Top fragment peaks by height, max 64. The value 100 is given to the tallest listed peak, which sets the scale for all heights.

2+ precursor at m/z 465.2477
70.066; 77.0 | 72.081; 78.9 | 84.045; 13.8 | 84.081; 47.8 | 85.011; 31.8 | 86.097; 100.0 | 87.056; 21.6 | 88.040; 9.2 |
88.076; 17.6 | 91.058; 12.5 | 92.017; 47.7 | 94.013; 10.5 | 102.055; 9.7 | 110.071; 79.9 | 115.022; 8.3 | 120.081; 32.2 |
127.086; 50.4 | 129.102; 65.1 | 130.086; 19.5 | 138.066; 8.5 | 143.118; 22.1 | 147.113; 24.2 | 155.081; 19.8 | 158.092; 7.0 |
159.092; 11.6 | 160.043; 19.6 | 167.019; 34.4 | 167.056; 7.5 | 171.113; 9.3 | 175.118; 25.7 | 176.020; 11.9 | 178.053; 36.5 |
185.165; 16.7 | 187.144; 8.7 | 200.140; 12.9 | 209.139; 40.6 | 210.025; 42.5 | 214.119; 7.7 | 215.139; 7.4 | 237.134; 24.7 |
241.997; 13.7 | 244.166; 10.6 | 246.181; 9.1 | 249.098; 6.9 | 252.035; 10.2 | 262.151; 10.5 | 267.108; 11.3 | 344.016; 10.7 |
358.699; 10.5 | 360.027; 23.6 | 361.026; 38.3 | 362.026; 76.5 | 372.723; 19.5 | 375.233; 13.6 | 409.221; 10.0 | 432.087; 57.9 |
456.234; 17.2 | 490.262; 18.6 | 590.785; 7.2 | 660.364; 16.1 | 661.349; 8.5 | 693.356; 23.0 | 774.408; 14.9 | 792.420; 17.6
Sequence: GPNGLDLSR with an M+1 precursor (90%) or HVEEFLR (10%)
Mods: none
Molecular formula: C38H65N13O14
Theoretical neutral mass: 927.4774 Da
Explained intensity: 25%
Annotation (best match):
70.066 → immonium P
86.097 → immonium L/I
87.056 → immonium N
88.040 → immonium D
127.086 → a2
155.081 → b2
158.092 → y1-17
175.118 → y1
262.151 → y2
375.233 → y3
456.234 → precursor-17^2+
490.262 → y4
660.364 → y6
774.408 → y7

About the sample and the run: The biological source of the sample is Arabidopsis thaliana. Arabidopsis plants expressing tagged URT1 or a mutant form (m1URT1) were used for immunoprecipitation with formaldehyde crosslinking, followed by LC-MS/MS to find URT1 interacting proteins. Tagged-URT1 pull-downs were compared with control pull-downs from Col-0 or GFP-only plants. The protein sample was treated with trypsin for digestion.